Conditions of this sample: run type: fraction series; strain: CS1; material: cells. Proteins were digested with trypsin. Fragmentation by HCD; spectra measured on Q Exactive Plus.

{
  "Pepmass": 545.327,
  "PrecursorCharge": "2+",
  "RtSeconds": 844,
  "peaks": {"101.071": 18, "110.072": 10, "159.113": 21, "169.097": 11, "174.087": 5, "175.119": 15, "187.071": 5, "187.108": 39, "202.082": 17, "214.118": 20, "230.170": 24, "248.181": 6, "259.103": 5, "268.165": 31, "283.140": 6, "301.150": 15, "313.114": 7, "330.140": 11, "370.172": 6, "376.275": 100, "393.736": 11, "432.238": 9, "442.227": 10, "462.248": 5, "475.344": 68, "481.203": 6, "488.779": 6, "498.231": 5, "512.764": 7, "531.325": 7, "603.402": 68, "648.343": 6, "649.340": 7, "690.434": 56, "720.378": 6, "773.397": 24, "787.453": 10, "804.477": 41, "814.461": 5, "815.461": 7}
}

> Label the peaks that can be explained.
a2 159.113
b2-H2O 169.097
int. NS-CO 174.087
b2 187.108
int. NS 202.082
int. VN 214.118
whole tag 230.170
int. NSG 259.103
b3-H2O 268.165
int. SVN-H2O 283.140
int. SVN 301.150
int. NSGA 330.140
y1 376.275
y6-H2O++ 393.736
y2 475.344
y4 603.402
y5 690.434
y6-NH3 787.453
y6 804.477

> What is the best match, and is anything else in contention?
* VSVNSGAVK[TMT6plex] (0.99)

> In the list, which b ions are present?
b2.

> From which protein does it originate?
Imidazole glycerol phosphate synthase subunit HisF (hisF, A0ABX6NIH8), residues 100 to 108.